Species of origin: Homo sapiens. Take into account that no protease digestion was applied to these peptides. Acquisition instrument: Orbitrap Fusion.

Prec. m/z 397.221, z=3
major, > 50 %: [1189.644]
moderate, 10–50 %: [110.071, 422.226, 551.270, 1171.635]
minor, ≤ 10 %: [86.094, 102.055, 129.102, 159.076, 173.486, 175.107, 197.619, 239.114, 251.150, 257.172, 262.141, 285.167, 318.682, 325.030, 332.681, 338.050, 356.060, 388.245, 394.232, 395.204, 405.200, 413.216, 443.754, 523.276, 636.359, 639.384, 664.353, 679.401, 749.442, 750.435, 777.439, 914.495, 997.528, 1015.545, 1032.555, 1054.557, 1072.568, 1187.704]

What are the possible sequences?
RQHEIIHTGV (very high)

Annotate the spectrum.
1189.64  prec
110.07  immonium H
551.27  b4
422.23  b3
777.44  b6
664.35  b5
1072.57  b9
997.53  b8-H2O
749.44  a6
285.17  b2
394.23  a3
86.09  immonium L/I
1054.56  b9-H2O
395.20  y4-H2O
914.50  b7
636.36  a5
1015.55  b8
102.06  immonium E
639.38  y6
175.11  y2
332.68  b5^2
523.28  a4
257.17  a2
413.22  y4
405.20  b3-NH3

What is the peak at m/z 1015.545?
m/z 1015.545 corresponds to b8, i.e. the first 8 residues (RQHEIIHT), charge 1+.